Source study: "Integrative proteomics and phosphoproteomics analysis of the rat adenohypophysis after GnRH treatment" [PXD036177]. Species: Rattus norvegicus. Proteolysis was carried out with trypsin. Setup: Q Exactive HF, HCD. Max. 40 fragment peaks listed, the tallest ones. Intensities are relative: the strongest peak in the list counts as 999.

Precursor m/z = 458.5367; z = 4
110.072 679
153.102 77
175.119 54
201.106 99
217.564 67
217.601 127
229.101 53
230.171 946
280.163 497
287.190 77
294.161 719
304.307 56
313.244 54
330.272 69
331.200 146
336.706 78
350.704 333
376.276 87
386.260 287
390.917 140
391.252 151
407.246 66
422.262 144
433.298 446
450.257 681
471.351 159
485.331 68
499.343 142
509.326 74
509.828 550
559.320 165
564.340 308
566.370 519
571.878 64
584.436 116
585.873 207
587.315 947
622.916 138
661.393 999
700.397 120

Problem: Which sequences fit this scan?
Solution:
  (tmt)-GYHLLK(tmt)PMGK(tmt) (99%)

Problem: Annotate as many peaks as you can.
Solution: 376.276 -> y1; 433.298 -> y2; 564.340 -> y3; 661.393 -> y4; 331.200 -> y4 2+; 509.828 -> y5 2+; 566.370 -> y6 2+; 622.916 -> y7 2+; 287.190 -> b1; 450.257 -> b2; 587.315 -> b3; 294.161 -> b3 2+; 700.397 -> b4; 350.704 -> b4 2+; 407.246 -> b5 2+; 585.873 -> b6 2+; 390.917 -> b6 3+; 422.262 -> a2; 559.320 -> a3; 201.106 -> PM-CO internal; 229.101 -> PM internal; 471.351 -> LK(tmt) internal; 584.436 -> LLK(tmt) internal; 110.072 -> Imm-H; 230.171 -> whole tag; 391.252 -> b6 3+ isotope

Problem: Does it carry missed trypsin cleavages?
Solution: Zero.